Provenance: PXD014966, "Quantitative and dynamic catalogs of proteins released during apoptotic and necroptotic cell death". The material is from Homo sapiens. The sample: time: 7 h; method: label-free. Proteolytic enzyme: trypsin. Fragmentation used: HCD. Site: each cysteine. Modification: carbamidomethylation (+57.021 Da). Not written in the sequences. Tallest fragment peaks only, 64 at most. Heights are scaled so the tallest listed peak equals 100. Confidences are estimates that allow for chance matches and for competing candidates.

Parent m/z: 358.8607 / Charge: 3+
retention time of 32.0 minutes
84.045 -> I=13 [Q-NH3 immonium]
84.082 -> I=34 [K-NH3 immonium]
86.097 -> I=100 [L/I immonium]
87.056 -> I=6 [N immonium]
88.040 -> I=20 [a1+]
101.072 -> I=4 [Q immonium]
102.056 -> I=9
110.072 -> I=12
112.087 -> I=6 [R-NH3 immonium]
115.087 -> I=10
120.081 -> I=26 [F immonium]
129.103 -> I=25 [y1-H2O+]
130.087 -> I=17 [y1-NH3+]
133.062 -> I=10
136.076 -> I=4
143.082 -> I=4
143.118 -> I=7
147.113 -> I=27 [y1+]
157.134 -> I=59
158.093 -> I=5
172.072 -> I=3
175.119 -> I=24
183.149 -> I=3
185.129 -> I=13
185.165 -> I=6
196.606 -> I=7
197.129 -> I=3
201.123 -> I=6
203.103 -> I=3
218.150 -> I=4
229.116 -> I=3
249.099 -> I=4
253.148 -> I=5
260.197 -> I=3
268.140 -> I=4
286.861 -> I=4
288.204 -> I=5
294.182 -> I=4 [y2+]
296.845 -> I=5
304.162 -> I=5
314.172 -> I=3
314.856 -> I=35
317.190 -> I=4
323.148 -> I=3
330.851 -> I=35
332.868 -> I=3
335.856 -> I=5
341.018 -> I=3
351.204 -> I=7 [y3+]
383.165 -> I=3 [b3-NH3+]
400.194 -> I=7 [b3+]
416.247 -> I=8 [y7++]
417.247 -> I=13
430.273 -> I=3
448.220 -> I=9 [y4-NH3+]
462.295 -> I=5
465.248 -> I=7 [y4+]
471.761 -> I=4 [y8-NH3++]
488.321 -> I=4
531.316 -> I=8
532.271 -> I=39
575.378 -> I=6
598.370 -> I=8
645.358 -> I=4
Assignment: DQRPLNGFK (99%)
Modified residues: none
Chemical formula: C47H75N15O14
Mass error: -1.4 ppm
Share of listed intensity explained: 44%
Backbone bonds with an ion: 6 of 8
Protein: MMS19 nucleotide excision repair protein homolog (MMS19, Q96T76)
Position in protein: 433-441
Species: Homo sapiens
Neutral mass: 1073.560 Da